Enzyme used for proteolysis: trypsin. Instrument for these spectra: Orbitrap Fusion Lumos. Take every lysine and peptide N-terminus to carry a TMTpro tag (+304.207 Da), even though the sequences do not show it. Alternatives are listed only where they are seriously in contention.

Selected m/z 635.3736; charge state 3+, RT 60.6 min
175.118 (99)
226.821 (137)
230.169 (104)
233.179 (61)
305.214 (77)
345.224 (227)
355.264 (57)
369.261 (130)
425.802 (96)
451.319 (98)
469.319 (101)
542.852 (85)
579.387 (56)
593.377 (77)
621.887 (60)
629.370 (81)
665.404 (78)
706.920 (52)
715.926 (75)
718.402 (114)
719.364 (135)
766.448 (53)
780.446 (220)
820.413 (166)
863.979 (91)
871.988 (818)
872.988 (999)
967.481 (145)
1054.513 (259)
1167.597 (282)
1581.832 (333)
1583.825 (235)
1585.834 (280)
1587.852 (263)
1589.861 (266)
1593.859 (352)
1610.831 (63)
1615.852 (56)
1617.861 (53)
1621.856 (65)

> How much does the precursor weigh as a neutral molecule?
1903.099 Da, obtained as 3 × (m/z − 1.00728).

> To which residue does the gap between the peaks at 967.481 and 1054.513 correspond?
Between the peaks lies a gap of 87.032, matching serine (S), for which the residue mass is 87.032.

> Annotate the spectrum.
175.118 is y1 +R, 345.224 is y3 +IG, 719.364 is y7, 820.413 is y8 +T, 967.481 is y9 +F, 1054.513 is y10 +S, 1167.597 is y11 +L, 369.261 is b1++ +K, 425.802 is b2++ +L, 469.319 is b3++ +S, 542.852 is b4++ +F, 593.377 is b5++ +T, 621.887 is b6++ +G, 665.404 is b7++ +S, 715.926 is b8++ +T, 780.446 is b9++ +E, 706.920 is b8-H2O++, 629.370 is precursor-H2O+++, 305.214 is whole tag

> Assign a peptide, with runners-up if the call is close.
KLSFTGSTEIGR
Match probability: 99%
Not ruled out: none in contention

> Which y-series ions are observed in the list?
y1, y3, y7, y8, y9, y10 and y11.

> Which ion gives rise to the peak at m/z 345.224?
That's y3 at m/z 345.224, in other words the last 3 residues (IGR), charge 1+.

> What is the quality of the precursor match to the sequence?
The theoretical m/z is 635.3747, which gives an error of -1.8 ppm.